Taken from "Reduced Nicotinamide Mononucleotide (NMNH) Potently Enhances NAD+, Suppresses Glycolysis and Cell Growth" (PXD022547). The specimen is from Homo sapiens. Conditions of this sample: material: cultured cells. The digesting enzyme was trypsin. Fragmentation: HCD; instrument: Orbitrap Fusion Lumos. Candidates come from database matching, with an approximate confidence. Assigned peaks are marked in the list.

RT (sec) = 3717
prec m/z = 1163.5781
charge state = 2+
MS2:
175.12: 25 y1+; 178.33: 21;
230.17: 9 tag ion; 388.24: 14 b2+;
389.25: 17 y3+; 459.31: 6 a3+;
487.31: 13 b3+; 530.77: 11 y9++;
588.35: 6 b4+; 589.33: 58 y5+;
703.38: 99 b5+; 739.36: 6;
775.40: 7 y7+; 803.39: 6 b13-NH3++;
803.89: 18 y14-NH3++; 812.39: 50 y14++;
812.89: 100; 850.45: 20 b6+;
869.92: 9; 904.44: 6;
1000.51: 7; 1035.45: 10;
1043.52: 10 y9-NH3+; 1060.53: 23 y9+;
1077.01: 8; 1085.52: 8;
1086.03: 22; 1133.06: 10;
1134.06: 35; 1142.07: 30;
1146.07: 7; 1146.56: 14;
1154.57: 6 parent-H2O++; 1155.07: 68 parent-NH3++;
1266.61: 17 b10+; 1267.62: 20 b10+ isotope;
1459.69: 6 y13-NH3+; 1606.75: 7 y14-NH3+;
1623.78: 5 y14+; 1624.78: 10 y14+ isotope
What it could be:
1) [+229.1629]-GTVTDFPGFDERADAETLR (99%)
Formula: C98[13C]4H157N26[15N]O35
Calculated mass: 2325.1440 Da
Explained intensity: 64%
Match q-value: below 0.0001
Precursor neutral mass: 2325.142 Da
Stretches of unproven order: G1-T2, P7-D10, E11-R12, A13-D14, A15-E16, T17-L18